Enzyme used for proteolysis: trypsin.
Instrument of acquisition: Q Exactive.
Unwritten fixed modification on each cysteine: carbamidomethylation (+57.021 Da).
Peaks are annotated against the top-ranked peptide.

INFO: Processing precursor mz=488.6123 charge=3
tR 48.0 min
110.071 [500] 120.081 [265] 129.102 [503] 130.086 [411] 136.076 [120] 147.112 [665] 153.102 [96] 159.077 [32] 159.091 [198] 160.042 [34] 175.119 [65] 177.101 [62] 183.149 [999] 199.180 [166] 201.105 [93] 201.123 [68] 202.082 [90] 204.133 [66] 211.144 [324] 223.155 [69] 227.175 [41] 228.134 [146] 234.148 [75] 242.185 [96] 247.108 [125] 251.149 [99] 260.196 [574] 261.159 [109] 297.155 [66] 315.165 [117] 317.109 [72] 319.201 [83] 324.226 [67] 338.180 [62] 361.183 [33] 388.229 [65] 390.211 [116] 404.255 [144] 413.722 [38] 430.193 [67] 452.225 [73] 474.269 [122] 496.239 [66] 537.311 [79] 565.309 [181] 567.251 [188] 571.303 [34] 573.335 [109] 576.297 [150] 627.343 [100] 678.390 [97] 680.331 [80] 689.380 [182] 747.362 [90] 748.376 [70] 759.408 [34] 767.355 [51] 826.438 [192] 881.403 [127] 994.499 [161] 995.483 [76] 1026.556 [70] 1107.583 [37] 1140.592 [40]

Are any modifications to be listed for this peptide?
No, nothing to report.

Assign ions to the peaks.
147.112 = y1 +K | 260.196 = y2 +I | 576.297 = y5 +NSD | 689.380 = y6 +I | 826.438 = y7 +H | 413.722 = y7 2+ | 1026.556 = y9 +SL | 1140.592 = y10 +N | 627.343 = y11 2+ +I | 211.144 = b2 +PI | 324.226 = b3 +I | 388.229 = b7 2+ | 129.102 = y1-H2O | 130.086 = y1-NH3 | 242.185 = y2-H2O | 183.149 = a2 | 199.180 = internal-II-CO | 201.123 = internal-SL | 202.082 = internal-NS | 223.155 = internal-LH-CO | 227.175 = internal-II | 228.134 = internal-IN | 251.149 = internal-LH | 297.155 = internal-INS-H2O | 315.165 = internal-INS | 317.109 = internal-NSD | 338.180 = internal-SLH | 430.193 = internal-INSD | 452.225 = internal-NSLH | 110.071 = immonium H

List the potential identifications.
PIINSLHINSDIK [99%]

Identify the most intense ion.
m/z 183.149 represents a2, namely the first 2 residues (PI), charge 1+, minus CO.

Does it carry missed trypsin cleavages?
No site was missed.

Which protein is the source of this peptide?
Inter-alpha-trypsin inhibitor heavy chain (R4WRN1), residues 32 to 44.